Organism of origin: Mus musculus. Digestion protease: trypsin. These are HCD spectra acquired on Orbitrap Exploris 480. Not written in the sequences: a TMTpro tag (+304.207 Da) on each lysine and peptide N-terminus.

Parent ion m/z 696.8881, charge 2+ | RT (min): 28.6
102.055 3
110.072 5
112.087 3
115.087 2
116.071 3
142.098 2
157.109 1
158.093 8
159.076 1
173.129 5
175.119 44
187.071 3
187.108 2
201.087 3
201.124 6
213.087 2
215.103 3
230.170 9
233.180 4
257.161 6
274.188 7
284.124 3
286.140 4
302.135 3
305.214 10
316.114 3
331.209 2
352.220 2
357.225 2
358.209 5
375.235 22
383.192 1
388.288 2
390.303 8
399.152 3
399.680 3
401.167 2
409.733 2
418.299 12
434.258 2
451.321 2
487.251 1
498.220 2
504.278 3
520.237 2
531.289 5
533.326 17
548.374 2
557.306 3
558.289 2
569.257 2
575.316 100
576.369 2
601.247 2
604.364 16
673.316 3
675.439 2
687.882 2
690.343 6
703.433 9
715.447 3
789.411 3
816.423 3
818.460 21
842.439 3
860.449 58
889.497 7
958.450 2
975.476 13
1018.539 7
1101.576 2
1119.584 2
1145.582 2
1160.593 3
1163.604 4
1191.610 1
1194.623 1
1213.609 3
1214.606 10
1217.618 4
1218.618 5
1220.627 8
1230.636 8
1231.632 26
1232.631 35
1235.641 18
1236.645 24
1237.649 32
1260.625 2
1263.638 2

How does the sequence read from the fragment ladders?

Precursor m/z 696.8881, charge 2+, neutral mass 1391.762 Da.

Take water plus a proton (19.018) as the start and read the y series from the C-terminus:
y1 175.119: +156.101 = R
y2 274.188: +99.069 = V
y3 375.235: +101.047 = T
y4 504.278: +129.043 = E
y5 575.316: +71.038 = A
y6 690.343: +115.027 = D
y7 789.411: +99.068 = V
y8 860.449: +71.038 = A
y9 975.476: +115.027 = D
MH+ exceeds the last y ion by 417.29, corresponding to L/I with the terminal +304.21

b ladder as read from the N-terminus, with a proton (1.007) as the base:
b1 418.299: +417.292 = L/I with the terminal +304.21
b2 533.326: +115.027 = D
b3 604.364: +71.038 = A
b4 703.433: +99.069 = V
b5 818.460: +115.027 = D
b6 889.497: +71.037 = A
b7 1018.539: +129.042 = E
b8 1119.584: +101.045 = T
MH+ minus water minus the last b ion: 255.17 = maybe R + V; order not shown

Result: IDAVDAETVR, 1391.758 Da (calculated). Telling L from I takes more than these masses.

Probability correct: 99%
Peak identities: 102.06 -> imm. E | 112.09 -> imm. R-NH3 | 157.11 -> y1-H2O | 158.09 -> y1-NH3 | 159.08 -> DA-CO internal | 173.13 -> TV-CO internal | 175.12 -> y1 | 187.07 -> DA internal | 187.11 -> VD-CO internal | 201.09 -> AE internal | 201.12 -> TV internal | 215.10 -> VD internal | 257.16 -> y2-NH3 | 274.19 -> y2 | 284.12 -> AET-H2O internal | 286.14 -> DAV internal | 302.14 -> AET internal | 305.21 -> tag ion | 316.11 -> DAE internal | 357.23 -> y3-H2O | 358.21 -> y3-NH3 | 375.24 -> y3 | 390.30 -> a1 | 401.17 -> DAVD internal | 418.30 -> b1 | 487.25 -> y4-NH3 | 504.28 -> y4 | 533.33 -> b2 | 557.31 -> y5-H2O | 558.29 -> y5-NH3 | 575.32 -> y5 | 576.37 -> a3 | 604.36 -> b3 | 673.32 -> y6-NH3 | 675.44 -> a4 | 687.88 -> precursor-H2O++ | 690.34 -> y6 | 703.43 -> b4 | 789.41 -> y7 | 818.46 -> b5 | 842.44 -> y8-H2O | 860.45 -> y8 | 889.50 -> b6 | 958.45 -> y9-NH3 | 975.48 -> y9 | 1018.54 -> b7 | 1101.58 -> b8-H2O | 1119.58 -> b8